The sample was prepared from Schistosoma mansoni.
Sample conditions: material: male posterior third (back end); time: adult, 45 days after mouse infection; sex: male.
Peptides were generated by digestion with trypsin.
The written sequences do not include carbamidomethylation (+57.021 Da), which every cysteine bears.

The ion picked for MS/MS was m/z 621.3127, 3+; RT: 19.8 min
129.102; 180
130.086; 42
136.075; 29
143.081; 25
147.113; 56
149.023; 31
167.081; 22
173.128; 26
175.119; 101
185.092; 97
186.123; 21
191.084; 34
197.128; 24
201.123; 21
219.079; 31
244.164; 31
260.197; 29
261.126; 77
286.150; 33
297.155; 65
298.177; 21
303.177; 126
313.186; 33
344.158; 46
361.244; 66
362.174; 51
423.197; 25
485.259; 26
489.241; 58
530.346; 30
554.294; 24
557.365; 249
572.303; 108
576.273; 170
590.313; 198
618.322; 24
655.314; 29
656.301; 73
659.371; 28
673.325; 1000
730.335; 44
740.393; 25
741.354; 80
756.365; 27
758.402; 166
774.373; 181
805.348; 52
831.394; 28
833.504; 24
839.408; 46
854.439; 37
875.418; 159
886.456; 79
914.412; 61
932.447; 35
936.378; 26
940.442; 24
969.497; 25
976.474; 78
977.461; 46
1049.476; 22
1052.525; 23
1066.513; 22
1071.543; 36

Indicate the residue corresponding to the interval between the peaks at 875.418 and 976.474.
Difference 101.056, in line with threonine (T) (residue mass 101.048).

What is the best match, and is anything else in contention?
KSISSSPAQTTTPSGEQR (confident)

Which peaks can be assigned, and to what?
673.33 -> y6, 590.31 -> b6, 774.37 -> y7, 576.27 -> y5, 758.40 -> b8, 875.42 -> y8, 303.18 -> y2, 572.30 -> b6-18, 175.12 -> y1, 185.09 -> SP internal, 886.46 -> b9, 976.47 -> y9, 656.30 -> y6-17, 297.16 -> PAQ internal, 489.24 -> y4, 286.15 -> y2-17, 655.31 -> y6-18, 756.37 -> y7-18, 173.13 -> SI-28 internal, 969.50 -> b10-18, 740.39 -> b8-18, 167.08 -> SP-18 internal, 201.12 -> SI internal

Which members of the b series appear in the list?
b6, b8 and b9.

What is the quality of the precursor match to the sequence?
The deviation from the calculated m/z of 621.3132 is -0.8 ppm.